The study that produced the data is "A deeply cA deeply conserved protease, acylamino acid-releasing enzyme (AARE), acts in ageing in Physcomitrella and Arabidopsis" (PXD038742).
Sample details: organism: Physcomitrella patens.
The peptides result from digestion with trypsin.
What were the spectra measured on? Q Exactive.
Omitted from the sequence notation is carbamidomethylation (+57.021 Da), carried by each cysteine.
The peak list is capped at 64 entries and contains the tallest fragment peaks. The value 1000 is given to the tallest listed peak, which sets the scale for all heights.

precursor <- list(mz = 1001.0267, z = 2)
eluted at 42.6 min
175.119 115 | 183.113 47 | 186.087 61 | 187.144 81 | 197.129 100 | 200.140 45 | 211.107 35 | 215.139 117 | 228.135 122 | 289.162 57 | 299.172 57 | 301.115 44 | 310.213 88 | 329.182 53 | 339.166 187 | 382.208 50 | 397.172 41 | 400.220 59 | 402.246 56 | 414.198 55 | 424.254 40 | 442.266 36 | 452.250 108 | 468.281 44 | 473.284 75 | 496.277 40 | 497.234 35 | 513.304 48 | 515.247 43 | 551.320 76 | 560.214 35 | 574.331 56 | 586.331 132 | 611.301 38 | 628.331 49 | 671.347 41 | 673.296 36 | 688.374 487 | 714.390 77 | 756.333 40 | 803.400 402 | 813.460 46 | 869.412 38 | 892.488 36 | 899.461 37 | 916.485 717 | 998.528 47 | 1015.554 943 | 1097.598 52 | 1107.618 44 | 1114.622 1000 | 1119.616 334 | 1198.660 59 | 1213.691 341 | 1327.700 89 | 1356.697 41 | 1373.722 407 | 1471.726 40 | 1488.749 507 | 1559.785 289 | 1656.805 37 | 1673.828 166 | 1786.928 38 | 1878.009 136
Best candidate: LTLNADCVVVLDNTALNR
Estimated probability: 0.99
Molecular formula: C84H145N25O29S
Calculated mass: 2000.0361 Da
Precursor error: +1.4 ppm
Share of listed intensity explained: 81%
Neutral mass: 2000.039 Da
Order taken from the database: L1-T2
Ion assignments:
y1	175.12
internal-NA	186.09
a2	187.14
b2-H2O	197.13
internal-LN-CO	200.14
b2	215.14
internal-LN	228.14
y2	289.16
internal-LNA	299.17
internal-NAD	301.12
b3-H2O	310.21
internal-TLN	329.18
internal-TLNA	400.22
y3	402.25
internal-LNAD	414.20
b4-H2O	424.25
b4	442.27
y4	473.28
b5-NH3	496.28
b5	513.30
y5	574.33
b6-NH3	611.30
b6	628.33
y6-NH3	671.35
y6	688.37
y7	803.40
b8-H2O	869.41
y8-NH3	899.46
y8	916.49
y9-NH3	998.53
y9	1015.55
y10-NH3	1097.60
y10	1114.62
b11	1198.66
y11	1213.69
y12-NH3	1356.70
y12	1373.72
y13-NH3	1471.73
y13	1488.75
y14	1559.79
y15-NH3	1656.81
y15	1673.83
y16	1786.93